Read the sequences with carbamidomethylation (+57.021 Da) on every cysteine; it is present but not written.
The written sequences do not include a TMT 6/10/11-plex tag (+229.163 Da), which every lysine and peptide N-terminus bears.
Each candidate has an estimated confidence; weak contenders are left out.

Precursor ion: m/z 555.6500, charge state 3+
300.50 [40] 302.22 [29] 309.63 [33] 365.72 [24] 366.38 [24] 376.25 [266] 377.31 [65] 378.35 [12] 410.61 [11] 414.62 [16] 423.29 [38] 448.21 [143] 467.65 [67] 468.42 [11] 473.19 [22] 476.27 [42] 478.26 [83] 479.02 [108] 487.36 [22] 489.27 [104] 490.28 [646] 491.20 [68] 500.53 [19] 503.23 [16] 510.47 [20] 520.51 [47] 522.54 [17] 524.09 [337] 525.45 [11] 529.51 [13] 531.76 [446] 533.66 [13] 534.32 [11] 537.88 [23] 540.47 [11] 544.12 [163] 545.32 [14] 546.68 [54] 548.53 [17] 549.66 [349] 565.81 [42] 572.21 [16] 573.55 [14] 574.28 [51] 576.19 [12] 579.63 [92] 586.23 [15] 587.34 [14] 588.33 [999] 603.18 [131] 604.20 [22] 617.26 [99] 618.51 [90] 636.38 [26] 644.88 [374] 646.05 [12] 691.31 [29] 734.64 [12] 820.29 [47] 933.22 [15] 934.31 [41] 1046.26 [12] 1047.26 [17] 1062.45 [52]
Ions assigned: [(376.25, "y1 +K"), (490.28, "y2 +N"), (603.18, "y3 +I"), (302.22, "y3 2+"), (366.38, "y4 2+ +Q"), (423.29, "y5 2+ +N"), (487.36, "b3 +GTV"), (544.12, "b4 +G"), (691.31, "b5 +F"), (820.29, "b6 +E"), (934.31, "b7 +N"), (467.65, "b7 2+"), (1062.45, "b8 +Q"), (531.76, "b8 2+"), (588.33, "b9 2+ +I"), (644.88, "b10 2+ +N"), (473.19, "y2-NH3"), (636.38, "b10-H2O 2+"), (479.02, "y6-H2O 2+ or y6-NH3 2+"), (579.63, "b9-H2O 2+ or b9-NH3 2+"), (549.66, "p-H2O 3+"), (377.31, "y1 iso1"), (491.20, "y2 iso1"), (545.32, "b4 iso1"), (604.20, "y3 iso1")]
Interpretation: GTVGFENQINK
Probability correct: 0.99
Other contenders: none close
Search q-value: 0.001
Protein match: Glutamate decarboxylase 1 (Gad1, P48318)
Location: 471-481
Species: Mus musculus
Residues whose order the peaks leave open: G1-V3

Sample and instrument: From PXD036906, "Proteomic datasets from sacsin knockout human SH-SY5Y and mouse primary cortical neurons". The sample originates from Mus musculus. The digest was prepared with trypsin. The data were collected using CID fragmentation. Fragment m/z values are accurate only to about 0.5.